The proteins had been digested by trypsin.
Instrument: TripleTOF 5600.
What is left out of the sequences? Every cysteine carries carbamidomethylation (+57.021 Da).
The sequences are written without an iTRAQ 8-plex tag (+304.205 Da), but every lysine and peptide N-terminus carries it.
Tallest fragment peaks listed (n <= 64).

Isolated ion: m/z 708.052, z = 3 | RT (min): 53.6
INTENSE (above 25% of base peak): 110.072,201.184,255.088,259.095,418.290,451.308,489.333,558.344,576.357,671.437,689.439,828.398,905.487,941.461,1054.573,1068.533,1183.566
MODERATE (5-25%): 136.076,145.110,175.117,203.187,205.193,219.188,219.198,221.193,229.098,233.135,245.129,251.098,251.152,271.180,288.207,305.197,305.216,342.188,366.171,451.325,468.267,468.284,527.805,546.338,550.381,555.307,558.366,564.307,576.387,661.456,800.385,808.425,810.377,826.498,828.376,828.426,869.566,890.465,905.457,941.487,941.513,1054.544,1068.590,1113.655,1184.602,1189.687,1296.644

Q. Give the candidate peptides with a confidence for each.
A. LASLHIDYPMLFELR
Certainty: 99%

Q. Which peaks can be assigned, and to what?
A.
- 175.117: y(1)
- 564.307: y(4)
- 808.425: y(6)
- 905.487: y(7)
- 1068.533: y(8)
- 1183.566: y(9)
- 1296.644: y(10)
- 418.290: b(1)
- 489.333: b(2)
- 576.357: b(3)
- 689.439: b(4)
- 826.498: b(5)
- 527.805: b(7)(2+)
- 558.344: b(3)-H2O
- 671.437: b(4)-H2O
- 229.098: internal PM
- 245.129: internal ML
- 366.171: internal HID
- 110.072: immonium H
- 136.076: immonium Y

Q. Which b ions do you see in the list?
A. b1, b2, b3, b4, b5 and b7.

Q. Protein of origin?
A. Ubiquitin fusion degradation protein (Ahy_B03g062462, A0A444ZU76), residues 73 to 87; the same sequence is also encoded elsewhere (other genes: 1).

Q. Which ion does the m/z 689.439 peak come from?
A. Assignment for m/z 689.439: b(4), i.e. the first 4 residues (LASL), charge 1+.